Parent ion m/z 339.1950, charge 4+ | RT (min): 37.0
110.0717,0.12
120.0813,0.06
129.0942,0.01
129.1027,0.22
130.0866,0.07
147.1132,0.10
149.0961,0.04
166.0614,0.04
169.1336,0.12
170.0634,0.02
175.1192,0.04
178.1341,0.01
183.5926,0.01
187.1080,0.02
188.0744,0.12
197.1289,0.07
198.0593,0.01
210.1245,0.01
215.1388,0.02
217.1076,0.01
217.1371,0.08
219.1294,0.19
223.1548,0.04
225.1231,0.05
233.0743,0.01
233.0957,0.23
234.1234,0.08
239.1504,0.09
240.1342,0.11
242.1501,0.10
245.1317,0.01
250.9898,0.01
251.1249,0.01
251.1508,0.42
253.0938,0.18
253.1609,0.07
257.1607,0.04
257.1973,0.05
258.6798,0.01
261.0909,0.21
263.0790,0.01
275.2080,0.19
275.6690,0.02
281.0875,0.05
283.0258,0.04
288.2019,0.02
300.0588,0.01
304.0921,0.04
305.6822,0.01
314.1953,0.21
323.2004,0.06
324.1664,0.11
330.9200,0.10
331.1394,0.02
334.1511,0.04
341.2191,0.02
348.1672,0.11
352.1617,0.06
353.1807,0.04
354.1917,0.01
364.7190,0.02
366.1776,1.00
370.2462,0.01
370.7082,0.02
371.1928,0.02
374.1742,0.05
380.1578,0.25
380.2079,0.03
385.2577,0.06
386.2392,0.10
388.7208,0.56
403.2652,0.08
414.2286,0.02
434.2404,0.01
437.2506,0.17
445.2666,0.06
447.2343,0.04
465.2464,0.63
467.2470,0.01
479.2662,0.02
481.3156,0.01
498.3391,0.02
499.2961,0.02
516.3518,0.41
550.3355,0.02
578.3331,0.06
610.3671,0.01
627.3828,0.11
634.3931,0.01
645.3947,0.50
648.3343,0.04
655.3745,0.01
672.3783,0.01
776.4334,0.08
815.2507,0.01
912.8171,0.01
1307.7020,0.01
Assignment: LHDVLMELQKK [very high]
PTMs: none | Formula: C60H104N16O17S | Intensity explained: 75% | From protein: Utrophin (UTRN, P46939) | Location: 415-425 | Taxon: Homo sapiens | Observed mass: 1352.751 Da | Order taken from the database: none
What each peak is:
m/z 110.0717: immonium H
m/z 129.1027: y1-H2O
m/z 130.0866: y1-NH3
m/z 147.1132: y1
m/z 183.5926: b3++
m/z 217.1371: int(LM-CO)
m/z 223.1548: a2
m/z 233.0957: int(ME-CO)
m/z 242.1501: int(LQ)
m/z 245.1317: int(LM)
m/z 251.1508: b2
m/z 253.0938: int(HD)
m/z 257.1607: int(QK)
m/z 257.1973: y2-H2O
m/z 258.6798: y4++
m/z 261.0909: int(ME)
m/z 275.2080: y2
m/z 314.1953: y5-H2O++
m/z 323.2004: y5++
m/z 348.1672: b3-H2O
m/z 352.1617: int(HDV)
m/z 353.1807: int(ELQ-H2O)
m/z 366.1776: b3
m/z 370.2462: int(LQK)
m/z 371.1928: int(ELQ)
m/z 374.1742: int(LME)
m/z 380.2079: y6-NH3++
m/z 385.2577: y3-H2O
m/z 386.2392: y3-NH3
m/z 388.7208: y6++
m/z 403.2652: y3
m/z 414.2286: y10+++
m/z 437.2506: a4
m/z 445.2666: y7++
m/z 447.2343: b4-H2O
m/z 465.2464: b4
m/z 467.2470: b8-H2O++
m/z 498.3391: y4-H2O
m/z 516.3518: y4
m/z 550.3355: a5
m/z 578.3331: b5
m/z 627.3828: y5-H2O
m/z 645.3947: y5
m/z 776.4334: y6

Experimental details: Organism: Homo sapiens. Digested with trypsin. Precursors were fragmented using HCD.